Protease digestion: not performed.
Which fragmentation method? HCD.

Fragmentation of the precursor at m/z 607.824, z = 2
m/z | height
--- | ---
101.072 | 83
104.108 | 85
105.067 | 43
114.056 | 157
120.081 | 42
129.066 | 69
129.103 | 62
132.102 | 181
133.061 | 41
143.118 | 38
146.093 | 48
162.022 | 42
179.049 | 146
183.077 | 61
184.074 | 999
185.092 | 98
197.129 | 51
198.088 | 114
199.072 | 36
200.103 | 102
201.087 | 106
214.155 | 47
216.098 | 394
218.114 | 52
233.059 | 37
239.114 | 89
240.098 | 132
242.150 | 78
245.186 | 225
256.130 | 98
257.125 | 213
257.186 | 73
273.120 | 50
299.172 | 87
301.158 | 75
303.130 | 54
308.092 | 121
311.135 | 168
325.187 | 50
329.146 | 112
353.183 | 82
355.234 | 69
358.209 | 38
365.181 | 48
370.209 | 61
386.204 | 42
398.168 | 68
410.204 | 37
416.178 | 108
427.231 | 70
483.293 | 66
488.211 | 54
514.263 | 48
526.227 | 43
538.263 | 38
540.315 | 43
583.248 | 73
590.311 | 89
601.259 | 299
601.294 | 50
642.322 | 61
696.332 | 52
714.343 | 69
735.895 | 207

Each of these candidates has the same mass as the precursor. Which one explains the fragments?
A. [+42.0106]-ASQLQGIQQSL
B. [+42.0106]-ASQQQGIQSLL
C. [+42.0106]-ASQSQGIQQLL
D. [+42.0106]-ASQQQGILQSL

Candidate C: [+42.0106]-ASQSQGIQQLL.

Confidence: secure
Marked peaks: b6 at 601.259; y2 at 245.186; y1 at 132.102; b3-H2O at 311.135; b1 at 114.056; b3 at 329.146; b4 at 416.178; b2 at 201.087; int(QGI) at 299.172; imm(Q) at 101.072; b6-H2O at 583.248; int(QGIQ) at 427.231; b7 at 714.343; y3-H2O at 355.234; b4-H2O at 398.168; y4-H2O at 483.293; int(IQQ) at 370.209; b2-H2O at 183.077; int(SQS) at 303.130; b7-H2O at 696.332; int(SQG) at 273.120; b5-H2O at 526.227; int(SQGI) at 386.204